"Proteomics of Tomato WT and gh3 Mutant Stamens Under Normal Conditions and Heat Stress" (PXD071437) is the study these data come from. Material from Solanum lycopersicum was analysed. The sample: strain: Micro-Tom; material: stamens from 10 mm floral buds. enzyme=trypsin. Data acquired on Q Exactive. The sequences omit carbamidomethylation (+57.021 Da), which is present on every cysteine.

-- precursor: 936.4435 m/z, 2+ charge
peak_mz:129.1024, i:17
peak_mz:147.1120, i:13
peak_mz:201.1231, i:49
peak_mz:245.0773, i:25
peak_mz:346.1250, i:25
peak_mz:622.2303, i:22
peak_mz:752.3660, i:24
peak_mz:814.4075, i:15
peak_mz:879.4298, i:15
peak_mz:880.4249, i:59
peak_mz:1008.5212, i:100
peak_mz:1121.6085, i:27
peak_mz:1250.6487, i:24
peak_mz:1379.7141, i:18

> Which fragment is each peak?
245.08  b2
346.13  b3
622.23  b5
752.37  y7
814.41  y14^2
880.42  y8
1008.52  y9
1121.61  y10
1250.65  y11

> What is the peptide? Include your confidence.
1. DETFEEIKQNTFSAGR, probability 99%

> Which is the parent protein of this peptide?
Lipoxygenase (LOC101263024, A0A3Q7GDK8), residues 314 to 329.

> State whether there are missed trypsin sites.
1, located after K8.

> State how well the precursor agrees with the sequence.
We calculate m/z 936.4421, so the error is +1.5 ppm.

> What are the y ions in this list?
y7, y8, y9, y10, y11 and y14.